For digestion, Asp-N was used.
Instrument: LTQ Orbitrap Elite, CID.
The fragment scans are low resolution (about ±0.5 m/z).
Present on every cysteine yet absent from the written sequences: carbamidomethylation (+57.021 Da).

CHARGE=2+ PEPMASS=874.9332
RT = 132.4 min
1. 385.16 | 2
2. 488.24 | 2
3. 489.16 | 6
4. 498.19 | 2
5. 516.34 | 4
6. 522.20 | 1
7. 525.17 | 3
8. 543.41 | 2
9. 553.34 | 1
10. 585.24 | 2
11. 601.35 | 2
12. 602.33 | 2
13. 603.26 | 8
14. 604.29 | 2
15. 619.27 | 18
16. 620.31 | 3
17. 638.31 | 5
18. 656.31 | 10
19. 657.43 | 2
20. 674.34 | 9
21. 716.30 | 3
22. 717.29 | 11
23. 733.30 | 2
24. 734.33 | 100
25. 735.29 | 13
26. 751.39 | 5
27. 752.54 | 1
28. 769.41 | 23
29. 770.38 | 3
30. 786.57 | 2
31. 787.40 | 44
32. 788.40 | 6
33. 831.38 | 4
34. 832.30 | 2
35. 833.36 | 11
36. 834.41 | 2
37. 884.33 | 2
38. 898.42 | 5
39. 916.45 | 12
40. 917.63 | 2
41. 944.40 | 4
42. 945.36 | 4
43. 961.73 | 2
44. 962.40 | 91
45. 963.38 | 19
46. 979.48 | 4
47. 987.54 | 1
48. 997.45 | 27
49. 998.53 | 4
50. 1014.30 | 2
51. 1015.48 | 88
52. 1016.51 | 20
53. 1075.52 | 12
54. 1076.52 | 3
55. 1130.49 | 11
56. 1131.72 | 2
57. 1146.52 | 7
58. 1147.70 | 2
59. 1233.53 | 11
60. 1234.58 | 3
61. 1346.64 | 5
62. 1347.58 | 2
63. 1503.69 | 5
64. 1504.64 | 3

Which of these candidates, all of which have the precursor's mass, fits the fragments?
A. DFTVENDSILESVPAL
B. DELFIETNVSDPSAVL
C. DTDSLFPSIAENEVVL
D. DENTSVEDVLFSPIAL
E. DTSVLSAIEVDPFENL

E, that is, DTSVLSAIEVDPFENL. Tally of matched b and y ions: 0 for A, 5 for B, 0 for C, 1 for D and 17 for E.

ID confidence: very high
Assigned peaks: y6 (734.33), y8 (962.40), b10 (1015.48), b8 (787.40), b10-H2O (997.45), b8-H2O (769.41), b10 M+1 (1016.51), y8 M+1 (963.38), y5 (619.27), y6 M+1 (735.29), y9 (1075.52), b9 (916.45), b11 (1130.49), y7 (833.36), y11 (1233.53), y6-NH3 (717.29), b7-H2O (656.31), b7 (674.34), b6 (603.26), y10 (1146.52), b8 M+1 (788.40), b14 (1503.69), b9-H2O (898.42), y8-NH3 (945.36), b5 (516.34), y8-H2O (944.40), b10-H2O M+1 (998.53), y11 M+1 (1234.58), y9 M+1 (1076.52), y6-H2O (716.30), b14 M+1 (1504.64), y5 M+1 (620.31), y7 M+1 (834.41), b6 M+1 (604.29), b4-H2O (385.16), b9 M+1 (917.63), y10 M+1 (1147.70), b7-H2O M+1 (657.43), b6-H2O (585.24), b5-H2O (498.19), y4 (522.20)